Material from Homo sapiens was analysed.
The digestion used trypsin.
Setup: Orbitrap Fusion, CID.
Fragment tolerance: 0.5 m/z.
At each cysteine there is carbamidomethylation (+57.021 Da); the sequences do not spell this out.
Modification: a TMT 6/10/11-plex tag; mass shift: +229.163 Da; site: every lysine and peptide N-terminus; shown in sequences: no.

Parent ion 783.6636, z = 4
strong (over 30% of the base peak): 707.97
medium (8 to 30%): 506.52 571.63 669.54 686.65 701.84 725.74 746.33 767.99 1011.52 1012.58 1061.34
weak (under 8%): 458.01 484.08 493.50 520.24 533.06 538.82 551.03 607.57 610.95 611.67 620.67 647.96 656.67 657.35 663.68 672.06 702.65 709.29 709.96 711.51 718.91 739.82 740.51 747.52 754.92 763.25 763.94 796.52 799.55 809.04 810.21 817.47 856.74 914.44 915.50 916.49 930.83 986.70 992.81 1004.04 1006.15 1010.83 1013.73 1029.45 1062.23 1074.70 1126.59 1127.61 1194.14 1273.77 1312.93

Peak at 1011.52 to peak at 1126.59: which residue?
The spacing comes out at 115.07. That corresponds to aspartate (D), residue mass 115.03.

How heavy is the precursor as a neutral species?
It is 3130.625 Da, since (m/z − 1.00728) × 4 gives that value.

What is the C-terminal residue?
Arginine, i.e. R.

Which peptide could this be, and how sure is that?
KLGIDDLVHFDFM(+15.99)DPPAPETLMR
Estimated confidence: confident
Runners-up: none

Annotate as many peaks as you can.
b5++ at 493.50, y9++ at 506.52, b6++ at 551.03, b11+++ at 571.63, b13+++ at 669.54, y12-H2O++ or b14-H2O+++ at 701.84, b14+++ at 707.97, b9++ at 725.74, b3-NH3 at 740.51, y6 at 746.33, y6 13C at 747.52, b11++ at 856.74, y8 at 914.44, y8 13C at 915.50, y9 at 1011.52, y9 13C at 1012.58, b14++ at 1061.34, y10 at 1126.59

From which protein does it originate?
ATP-dependent RNA helicase DHX15 (DHX15, O43143), residues 516 to 538.

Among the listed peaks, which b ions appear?
b5, b6, b9, b11, b13 and b14.

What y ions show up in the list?
y6, y8, y9 and y10.

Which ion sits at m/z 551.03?
m/z 551.03 is labelled b6++, which refers to the first 6 residues (KLGIDD), charge 2+.